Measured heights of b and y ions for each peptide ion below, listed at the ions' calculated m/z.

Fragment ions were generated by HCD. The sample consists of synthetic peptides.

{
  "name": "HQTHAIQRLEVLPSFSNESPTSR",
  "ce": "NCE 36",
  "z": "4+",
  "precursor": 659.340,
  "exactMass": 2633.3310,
  "masses": [175.119, 230.629, 252.619, 262.151, 266.125, 274.145, 288.138, 363.199, 367.172, 405.551, 438.574, 460.251, 476.269, 486.760, 504.231, 543.302, 547.283, 575.268, 604.781, 607.823, 657.357, 676.326, 688.353, 713.899, 762.426, 790.369, 805.942, 877.401, 922.992, 980.013, 1024.469, 1030.542, 1111.501, 1208.554, 1214.639, 1313.707, 1426.791],
  "heights": [15, 17, 2, 7, 37, 2, 2, 11, 11, 8, 6, 93, 4, 5, 5, 5, 93, 6, 2, 78, 100, 36, 4, 88, 6, 30, 21, 34, 4, 1, 5, 1, 5, 3, 4, 4, 7],
  "ion": ["y1", "y4++", "b4++", "y2", "b2", "y5++", "b5++", "y3", "b3", "b10+++", "b11+++", "y4", "b12+++", "b8++", "b4", "b9++", "y5", "b5", "y11++", "b10++", "b11++", "y6", "b6", "b12++", "b13++", "y7", "b14++", "y8", "b16++", "b17++", "y9", "y18++", "y10", "y11", "b10", "b11", "b12"]
}

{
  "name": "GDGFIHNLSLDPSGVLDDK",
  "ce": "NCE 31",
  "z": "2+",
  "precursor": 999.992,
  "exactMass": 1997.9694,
  "masses": [147.113, 230.077, 262.140, 377.167, 490.251, 585.283, 589.319, 627.289, 646.341, 705.836, 733.373, 741.331, 755.370, 811.923, 830.425, 854.416, 913.968, 941.448, 945.452, 1054.532, 1058.536, 1145.568, 1169.559, 1258.652, 1372.695, 1410.665, 1509.754, 1622.838, 1737.844],
  "heights": [11, 5, 37, 21, 34, 1, 5, 25, 11, 3, 5, 19, 20, 2, 100, 19, 5, 8, 12, 5, 6, 18, 34, 10, 13, 4, 12, 2, 2],
  "ion": ["y1", "b3", "y2", "y3", "y4", "b11++", "y5", "b6", "y6", "b14++", "y7", "b7", "b15++", "y15++", "y8", "b8", "y17++", "b9", "y9", "b10", "y10", "y11", "b11", "y12", "y13", "b14", "y14", "y15", "b17"]
}

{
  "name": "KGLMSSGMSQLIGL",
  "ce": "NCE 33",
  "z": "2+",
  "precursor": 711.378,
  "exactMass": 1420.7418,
  "masses": [132.102, 186.124, 189.123, 299.208, 302.207, 396.691, 415.292, 430.248, 440.207, 504.236, 517.280, 560.778, 604.312, 645.831, 661.334, 792.374, 879.406, 905.476, 1007.465, 1120.549, 1233.633, 1290.654],
  "heights": [13, 1, 30, 4, 21, 8, 3, 12, 17, 15, 5, 18, 5, 1, 22, 38, 14, 2, 100, 81, 5, 3],
  "ion": ["y1", "b2", "y2", "b3", "y3", "b8++", "y4", "b4", "b9++", "b10++", "b5", "b11++", "b6", "b13++", "b7", "b8", "b9", "y9", "b10", "b11", "b12", "b13"]
}

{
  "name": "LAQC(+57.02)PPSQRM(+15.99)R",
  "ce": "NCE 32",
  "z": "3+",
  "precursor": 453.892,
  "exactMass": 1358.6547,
  "masses": [175.119, 185.128, 313.187, 395.703, 444.229, 524.245, 588.274, 623.793, 887.452],
  "heights": [8, 25, 8, 14, 100, 69, 75, 85, 4],
  "ion": ["y1", "b2", "b3", "y6++", "y7++", "y8++", "y9++", "y10++", "y7"]
}

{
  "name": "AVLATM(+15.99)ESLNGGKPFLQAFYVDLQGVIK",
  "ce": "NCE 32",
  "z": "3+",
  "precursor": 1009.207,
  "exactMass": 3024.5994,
  "masses": [147.113, 171.113, 260.197, 284.197, 355.234, 359.265, 416.287, 456.282, 544.345, 657.429, 772.456, 871.525, 990.551, 1034.588, 1047.573, 1104.115, 1147.631, 1181.656, 1252.694, 1285.670, 1288.657, 1305.667, 1336.194, 1380.752, 1493.836, 1737.957],
  "heights": [31, 95, 40, 100, 25, 13, 43, 7, 16, 45, 46, 54, 8, 54, 18, 12, 17, 55, 48, 14, 8, 9, 7, 25, 9, 42],
  "ion": ["y1", "b2", "y2", "b3", "b4", "y3", "y4", "b5", "y5", "y6", "y7", "y8", "y18++", "y9", "y19++", "y20++", "y21++", "y10", "y11", "y23++", "b13", "b24++", "y24++", "y12", "y13", "y15"]
}

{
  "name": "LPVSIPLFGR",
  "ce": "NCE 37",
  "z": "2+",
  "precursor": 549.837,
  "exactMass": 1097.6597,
  "masses": [175.119, 211.144, 232.140, 295.176, 310.213, 397.245, 492.293, 493.295, 589.346, 702.430, 789.462, 888.530, 985.583],
  "heights": [4, 20, 2, 2, 3, 13, 2, 2, 100, 11, 39, 21, 9],
  "ion": ["y1", "b2", "y2", "y5++", "b3", "b4", "y4", "y9++", "y5", "y6", "y7", "y8", "y9"]
}

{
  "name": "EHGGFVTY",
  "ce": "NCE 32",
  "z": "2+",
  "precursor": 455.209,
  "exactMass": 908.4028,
  "masses": [182.081, 267.109, 283.129, 324.130, 381.152, 528.220, 627.289, 728.336],
  "heights": [100, 24, 28, 5, 7, 39, 29, 7],
  "ion": ["y1", "b2", "y2", "b3", "b4", "b5", "b6", "b7"]
}

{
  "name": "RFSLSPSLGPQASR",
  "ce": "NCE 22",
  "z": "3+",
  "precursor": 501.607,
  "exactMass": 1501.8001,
  "masses": [175.119, 262.151, 279.653, 296.166, 308.164, 333.188, 344.692, 364.706, 388.208, 391.209, 444.751, 456.749, 461.247, 473.261, 500.265, 504.293, 558.299, 591.325, 615.321, 621.336, 728.405, 775.410, 815.437, 888.494, 912.490, 945.515],
  "heights": [2, 6, 90, 3, 73, 12, 4, 25, 17, 1, 8, 65, 9, 46, 4, 15, 99, 55, 100, 2, 13, 38, 7, 18, 3, 16],
  "ion": ["y1", "y2", "y5++", "b5++", "y6++", "y3", "b6++", "y7++", "b7++", "b3", "b8++", "y9++", "y4", "b9++", "y10++", "b4", "y5", "b5", "y6", "b12++", "y7", "b7", "y8", "b8", "y9", "b9"]
}

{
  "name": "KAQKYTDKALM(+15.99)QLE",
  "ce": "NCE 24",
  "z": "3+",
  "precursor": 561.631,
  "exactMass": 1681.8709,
  "masses": [148.060, 200.139, 261.145, 328.198, 389.203, 418.219, 456.293, 482.267, 517.785, 536.238, 574.327, 647.845, 711.874, 742.377, 768.416, 777.895, 835.431],
  "heights": [56, 1, 23, 1, 4, 3, 3, 5, 4, 4, 14, 18, 100, 2, 67, 8, 4],
  "ion": ["y1", "b2", "y2", "b3", "y3", "b7++", "b4", "b8++", "b9++", "y4", "b10++", "b11++", "b12++", "y12++", "b13++", "y13++", "b7"]
}